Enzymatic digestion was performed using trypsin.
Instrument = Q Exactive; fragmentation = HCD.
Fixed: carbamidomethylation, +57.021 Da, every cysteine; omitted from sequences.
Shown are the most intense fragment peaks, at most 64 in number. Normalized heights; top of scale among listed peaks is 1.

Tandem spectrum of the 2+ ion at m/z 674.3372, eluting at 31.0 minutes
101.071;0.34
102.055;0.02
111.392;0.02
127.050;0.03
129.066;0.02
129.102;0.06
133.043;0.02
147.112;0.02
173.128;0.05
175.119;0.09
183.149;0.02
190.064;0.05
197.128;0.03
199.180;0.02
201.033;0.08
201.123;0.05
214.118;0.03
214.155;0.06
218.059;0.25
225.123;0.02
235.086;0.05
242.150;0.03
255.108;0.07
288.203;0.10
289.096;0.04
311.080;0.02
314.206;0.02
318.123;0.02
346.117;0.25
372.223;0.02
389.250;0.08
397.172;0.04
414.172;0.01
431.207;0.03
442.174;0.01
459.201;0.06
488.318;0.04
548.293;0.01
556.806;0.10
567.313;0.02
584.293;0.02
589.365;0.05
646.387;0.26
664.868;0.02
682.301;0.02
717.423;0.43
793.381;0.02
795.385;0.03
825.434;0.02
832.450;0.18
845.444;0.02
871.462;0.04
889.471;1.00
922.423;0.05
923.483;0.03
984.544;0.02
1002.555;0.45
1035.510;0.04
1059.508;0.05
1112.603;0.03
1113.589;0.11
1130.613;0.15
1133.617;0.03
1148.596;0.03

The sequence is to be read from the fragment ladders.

Precursor record: m/z 674.3372 | charge 2+ | neutral mass 1346.660 Da.

The y ions, taken from the C-terminus, build up from water plus a proton (19.018):
y1 175.119: +156.101 = R
y2 288.203: +113.084 = L/I
y3 389.250: +101.047 = T
y4 488.318: +99.068 = V
y5 589.365: +101.047 = T
y6 646.387: +57.022 = G
y7 717.423: +71.036 = A
y8 832.450: +115.027 = D
y9 889.471: +57.021 = G
y10 1002.555: +113.084 = L/I
y11 1130.613: +128.058 = Q
What remains between the final y ion and the whole peptide (MH+)? 217.05 = a gap that could be C(+57.02) + G

The b series is read from the N-terminus and starts from a proton (1.007):
b2 218.059: +217.052 = a gap that could be C(+57.02) + G
b3 346.117: +128.058 = Q
b4 459.201: +113.084 = L/I

Putting the steps together: <gap 217.052>QLGDAGTVTLR. This is not a full sequence. L stands for leucine or isoleucine, which have the same mass.

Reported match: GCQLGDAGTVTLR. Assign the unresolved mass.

GC[Carbamidomethyl] weighs 217.052, for the gap of 217.052.
Peptide mass: 1346.661 Da (calculated).

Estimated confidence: high
Ions assigned:
  101.071 imm. Q
  129.066 int(AG)
  133.043 imm. C(cam)
  173.128 int(TV-CO)
  175.119 y1
  190.064 a2
  201.123 int(TV)
  214.155 int(QL-CO)
  218.059 b2
  242.150 int(QL)
  288.203 y2
  289.096 int(CQ)
  314.206 int(VTL)
  318.123 a3
  346.117 b3
  372.223 y3-NH3
  389.250 y3
  431.207 a4
  442.174 b4-NH3
  459.201 b4
  488.318 y4
  556.806 y11-H2O 2+
  589.365 y5
  646.387 y6
  717.423 y7
  832.450 y8
  871.462 y9-H2O
  889.471 y9
  984.544 y10-H2O
  1002.555 y10
  1112.603 y11-H2O
  1113.589 y11-NH3
  1130.613 y11